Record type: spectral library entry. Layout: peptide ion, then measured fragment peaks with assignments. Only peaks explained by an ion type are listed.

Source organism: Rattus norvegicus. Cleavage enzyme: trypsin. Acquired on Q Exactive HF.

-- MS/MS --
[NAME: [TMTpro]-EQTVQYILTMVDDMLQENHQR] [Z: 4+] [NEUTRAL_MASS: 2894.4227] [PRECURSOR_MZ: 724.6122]
mz	Int.	label
136.08	70	Y immonium
175.12	26	y1+
205.10	12	internal TM-CO
233.10	14	internal TM
305.21	14	whole tag
434.26	22	b1+
554.28	18	y4+
562.32	34	b2+
645.35	76	b3-H2O+
663.36	100	b3+
683.32	24	y5+
744.42	29	b4-H2O+
762.43	57	b4+
811.38	45	y6+
890.49	64	b5+
924.46	33	y7+
1053.55	38	b6+
1055.50	31	y8+
1170.53	34	y9+
1285.56	73	y10+
1384.63	56	y11+
1515.67	40	y12+
1616.72	45	y13+
1729.80	26	y14+
Probability: 99%

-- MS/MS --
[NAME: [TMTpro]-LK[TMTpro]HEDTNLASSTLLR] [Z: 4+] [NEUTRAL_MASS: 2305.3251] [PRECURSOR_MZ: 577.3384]
mz	Int.	label
110.07	17	H immonium
175.12	14	y1+
271.18	5	y2-NH3+
305.21	5	whole tag
401.29	5	y3+
418.30	5	b1+
502.33	10	y4+
589.37	22	y5+
676.40	84	y6+
729.42	7	y7-H2O+
747.44	75	y7+
850.60	36	b2+
860.52	16	y8+
959.66	10	a3+
974.56	8	y9+
987.66	38	b3+
1075.61	10	y10+
1116.70	26	b4+
1231.73	80	b5+
1304.78	9	a6+
1314.77	44	b6-H2O+
1332.78	25	b6+
1418.82	22	a7+
1428.80	45	b7-H2O+
1446.82	100	b7+
1531.91	6	a8+
1541.88	5	b8-H2O+
1559.90	16	b8+
Probability: 90%
Not ruled out: [TMTpro]-LK[TMTpro]HEDTNLASSTILR - 10%

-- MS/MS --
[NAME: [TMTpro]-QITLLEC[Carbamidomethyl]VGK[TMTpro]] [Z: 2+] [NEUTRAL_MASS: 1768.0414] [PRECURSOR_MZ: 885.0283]
mz	Int.	label
305.21	43	whole tag
405.28	17	a1+
433.27	100	b1+
451.32	50	y1+
508.34	85	y2+
518.36	14	a2+
546.36	61	b2+
607.41	29	y3+
647.41	64	b3+
732.50	16	a4+
742.48	16	b4-H2O+
760.49	80	b4+
767.44	59	y4+
873.57	67	b5+
896.48	63	y5+
1002.62	57	b6+
1009.57	59	y6+
1122.65	33	y7+
1134.65	15	a7+
1162.65	44	b7+
1223.70	53	y8+
1261.72	32	b8+
1318.74	17	b9+
1336.79	32	y9+
Probability: 99%